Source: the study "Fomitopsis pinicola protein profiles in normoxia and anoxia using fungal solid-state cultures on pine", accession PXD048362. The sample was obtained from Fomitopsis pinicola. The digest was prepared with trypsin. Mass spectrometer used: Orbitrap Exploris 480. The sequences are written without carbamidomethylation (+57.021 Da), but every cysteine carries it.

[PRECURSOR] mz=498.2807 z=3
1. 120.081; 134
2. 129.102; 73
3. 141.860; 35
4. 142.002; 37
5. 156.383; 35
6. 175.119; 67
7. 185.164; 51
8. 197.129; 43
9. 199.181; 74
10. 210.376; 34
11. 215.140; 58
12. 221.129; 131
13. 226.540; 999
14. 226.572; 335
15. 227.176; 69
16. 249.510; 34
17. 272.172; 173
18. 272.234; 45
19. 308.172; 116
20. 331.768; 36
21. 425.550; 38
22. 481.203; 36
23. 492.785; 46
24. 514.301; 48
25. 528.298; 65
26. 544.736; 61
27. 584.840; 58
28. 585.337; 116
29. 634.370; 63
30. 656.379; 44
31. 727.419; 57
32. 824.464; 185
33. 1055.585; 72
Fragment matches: 175.119 (y1) | 272.172 (y2) | 514.301 (y4) | 585.337 (y5) | 656.379 (y6) | 727.419 (y7) | 824.464 (y8) | 221.129 (a2) | 308.172 (int. LGH) | 120.081 (imm. F)
Rank 1: TFLGHLPAAALEPR (prob. 0.95)
Formula: C69H109N19O18
Theoretical neutral mass: 1491.8198 Da
Mass error: +0.3 ppm